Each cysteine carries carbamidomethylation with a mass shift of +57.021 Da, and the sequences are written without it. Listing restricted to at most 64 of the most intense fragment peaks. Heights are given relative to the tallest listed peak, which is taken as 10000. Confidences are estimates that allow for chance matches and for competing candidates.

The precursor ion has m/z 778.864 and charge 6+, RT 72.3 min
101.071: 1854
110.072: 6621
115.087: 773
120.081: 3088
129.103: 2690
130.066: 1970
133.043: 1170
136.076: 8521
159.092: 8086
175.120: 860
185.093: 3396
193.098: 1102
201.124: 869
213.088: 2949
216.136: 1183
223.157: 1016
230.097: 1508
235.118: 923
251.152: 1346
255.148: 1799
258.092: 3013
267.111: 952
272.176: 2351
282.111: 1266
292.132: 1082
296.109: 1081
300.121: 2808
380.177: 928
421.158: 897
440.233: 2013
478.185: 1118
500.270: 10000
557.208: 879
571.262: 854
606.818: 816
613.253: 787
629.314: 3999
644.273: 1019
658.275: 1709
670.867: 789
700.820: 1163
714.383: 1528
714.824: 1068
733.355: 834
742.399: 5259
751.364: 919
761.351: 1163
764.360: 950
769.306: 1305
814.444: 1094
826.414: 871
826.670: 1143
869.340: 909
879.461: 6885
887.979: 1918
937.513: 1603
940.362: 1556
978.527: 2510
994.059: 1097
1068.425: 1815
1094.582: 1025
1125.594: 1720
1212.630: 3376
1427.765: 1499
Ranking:
1. DPSPCYGYQWLSAEHEEADHTAHLVFSLSKSFVHLEPMPR (very likely)
Mods: only the fixed ones
Elemental formula: C210H303N55O63S2
Explained intensity: 81%
Bonds covered: 20 of 39
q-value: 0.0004
From protein: Alpha-2-macroglobulin (LOC113922167, A0A6J2D0A8)
Protein positions: 427-466
Neutral mass: 4667.140 Da
Order not shown by the fragments: D1-P2, P4-C5, Y6-Y8, W10-H23, S27-L28, P37-M38
Assigned peaks:
* 500.27 = y4+
* 136.08 = imm(Y)
* 159.09 = imm(W)
* 879.46 = y7+
* 110.07 = imm(H)
* 742.40 = y6+
* 629.31 = y5+
* 185.09 = a2+
* 1212.63 = y10+
* 120.08 = imm(F)
* 258.09 = internal PC
* 213.09 = b2+
* 300.12 = b3+
* 978.53 = y8+
* 272.18 = y2+
* 440.23 = y7++
* 887.98 = y15++
* 101.07 = imm(Q)
* 1068.43 = b9+
* 255.15 = y2-NH3+
* 1125.59 = y9+
* 937.51 = y16++
* 940.36 = b8+
* 714.38 = y12++
* 230.10 = internal PC-CO
* 1427.77 = y12+
* 251.15 = internal HL
* 769.31 = internal PCYGYQ
* 282.11 = b3-H2O+
* 216.14 = internal SK
* 133.04 = imm(C(cam))
* 994.06 = y17++
* 814.44 = y14++
* 292.13 = internal YQ
* 223.16 = internal HL-CO
* 267.11 = internal EH
* 421.16 = internal PCY
* 557.21 = b5+
* 201.12 = internal LS
* 175.12 = y1+
* 606.82 = y10++
* 670.87 = y11++

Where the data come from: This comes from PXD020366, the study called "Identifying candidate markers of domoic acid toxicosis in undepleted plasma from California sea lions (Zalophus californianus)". The specimen is from Zalophus californianus. Conditions of this sample: material: plasma, undepleted. Proteins were proteolysed with trypsin. The spectra were recorded on Orbitrap Fusion Lumos.